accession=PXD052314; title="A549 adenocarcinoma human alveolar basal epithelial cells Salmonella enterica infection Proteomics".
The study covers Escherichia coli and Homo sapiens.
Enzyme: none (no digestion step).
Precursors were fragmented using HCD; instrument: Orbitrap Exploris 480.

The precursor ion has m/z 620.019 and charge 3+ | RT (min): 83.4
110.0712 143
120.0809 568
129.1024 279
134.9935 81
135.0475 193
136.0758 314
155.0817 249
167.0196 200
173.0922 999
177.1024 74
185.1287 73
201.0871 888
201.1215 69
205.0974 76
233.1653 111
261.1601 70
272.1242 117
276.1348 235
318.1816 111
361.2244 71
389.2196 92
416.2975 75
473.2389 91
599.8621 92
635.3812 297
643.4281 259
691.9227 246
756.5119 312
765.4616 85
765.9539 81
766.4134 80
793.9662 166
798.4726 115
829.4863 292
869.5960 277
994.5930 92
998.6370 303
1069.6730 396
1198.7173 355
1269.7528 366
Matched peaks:
120.0809 → immonium F
173.0922 → a2
177.1024 → int GF-CO
185.1287 → int LA
201.0871 → b2
205.0974 → int GF
233.1653 → int FL-CO
261.1601 → int FL
272.1242 → b3
276.1348 → int AGF
318.1816 → int GFL
389.2196 → int AGFL
416.2975 → y3
599.8621 → y10++
635.3812 → y11++
643.4281 → y5
691.9227 → y12++
756.5119 → y6
765.4616 → y13++
793.9662 → y14++
829.4863 → y15++
869.5960 → y7
998.6370 → y8
1069.6730 → y9
1198.7173 → y10
1269.7528 → y11
Best hit: AEAGFLAEAELLNLRKI - 99%
Modified residues: none
Molecular formula: C84H140N22O25
Explained intensity: 77%
Taxon: Homo sapiens
Precursor neutral mass: 1857.035 Da